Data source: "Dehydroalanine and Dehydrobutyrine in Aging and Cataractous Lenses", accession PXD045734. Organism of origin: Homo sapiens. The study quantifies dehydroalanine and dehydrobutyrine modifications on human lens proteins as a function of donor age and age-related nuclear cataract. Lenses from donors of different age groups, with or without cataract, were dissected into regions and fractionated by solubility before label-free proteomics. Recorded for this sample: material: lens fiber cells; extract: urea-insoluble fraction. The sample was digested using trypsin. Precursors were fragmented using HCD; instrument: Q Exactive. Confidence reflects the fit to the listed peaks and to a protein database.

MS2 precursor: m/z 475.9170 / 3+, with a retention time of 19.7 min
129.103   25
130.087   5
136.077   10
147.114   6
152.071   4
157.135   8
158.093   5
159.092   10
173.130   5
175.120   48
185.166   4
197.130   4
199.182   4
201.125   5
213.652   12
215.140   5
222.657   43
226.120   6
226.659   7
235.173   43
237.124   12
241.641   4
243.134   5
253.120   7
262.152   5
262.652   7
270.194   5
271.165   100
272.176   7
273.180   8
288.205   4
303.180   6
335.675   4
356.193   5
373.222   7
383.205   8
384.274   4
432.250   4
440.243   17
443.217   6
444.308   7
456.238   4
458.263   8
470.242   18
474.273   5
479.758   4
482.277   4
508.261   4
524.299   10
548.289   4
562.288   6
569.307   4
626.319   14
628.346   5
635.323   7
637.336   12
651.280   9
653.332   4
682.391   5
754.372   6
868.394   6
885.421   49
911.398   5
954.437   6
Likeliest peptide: RIRDMQWHQR [99%]
PTMs: none | Theoretical neutral mass: 1424.7208 Da | Cleavages seen: 8 of 9 | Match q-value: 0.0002 | Source protein: Beta-crystallin B2 (CRYBB2, P43320) | Residues: 189-198 | Organism: Homo sapiens | Observed mass: 1424.729 Da
Marked peaks: 175.120 -> y1 | 303.180 -> y2 | 440.243 -> y3 | 626.319 -> y4 | 885.421 -> y6 | 443.217 -> y6^2+ | 635.323 -> y9^2+ | 270.194 -> b2 | 213.652 -> b3^2+ | 271.165 -> b4^2+ | 562.288 -> b8^2+ | 158.093 -> y1-NH3 | 868.394 -> y6-NH3 | 524.299 -> b4-NH3 | 262.652 -> b4-NH3^2+ | 470.242 -> precursor-NH3^3+ | 159.092 -> W immonium